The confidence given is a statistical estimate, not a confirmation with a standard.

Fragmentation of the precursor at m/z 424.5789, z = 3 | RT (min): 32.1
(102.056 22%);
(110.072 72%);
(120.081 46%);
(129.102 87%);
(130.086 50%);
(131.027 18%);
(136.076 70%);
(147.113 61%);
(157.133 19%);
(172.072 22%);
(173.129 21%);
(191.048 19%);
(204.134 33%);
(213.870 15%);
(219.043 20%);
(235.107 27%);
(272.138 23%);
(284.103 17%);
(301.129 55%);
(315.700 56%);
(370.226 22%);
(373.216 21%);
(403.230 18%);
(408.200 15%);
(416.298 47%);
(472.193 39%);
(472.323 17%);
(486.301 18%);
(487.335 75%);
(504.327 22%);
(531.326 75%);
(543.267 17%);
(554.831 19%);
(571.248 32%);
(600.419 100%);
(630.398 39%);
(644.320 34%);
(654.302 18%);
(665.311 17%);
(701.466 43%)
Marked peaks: y1 +K = 147.11; y4 +LRA = 487.34; y5 +L = 600.42; y6 +T = 701.47; y9++ +GNV = 486.30; y10++ +H = 554.83; y10+++ = 370.23; b2 +YH = 301.13; b4 +GN = 472.19; y1-H2O = 129.10; y1-NH3 = 130.09; b6-H2O = 654.30; internal GN = 172.07; internal HGNV = 408.20; H immonium = 110.07; Y immonium = 136.08
Sequence: YHGNVTLLRAK
Conf.: confident, 99%
Calculated monoisotopic mass: 1270.7146 Da | Precursor mass error: +0.2 ppm | Intensity explained: 53% | Protein: Fatty acid synthase (Fasn, P19096) | Position in protein: 2432-2442 | Organism: Mus musculus | Neutral mass: 1270.715 Da | Order not shown by the fragments: G3-N4, L8-A10

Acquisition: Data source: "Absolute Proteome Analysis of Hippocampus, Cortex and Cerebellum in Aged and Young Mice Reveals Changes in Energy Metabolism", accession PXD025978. The sample material stems from Mus musculus. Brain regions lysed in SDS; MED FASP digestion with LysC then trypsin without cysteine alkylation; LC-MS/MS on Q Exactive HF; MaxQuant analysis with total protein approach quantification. Digestion: trypsin. Instrument used: Q Exactive HF. Fragmentation used: HCD.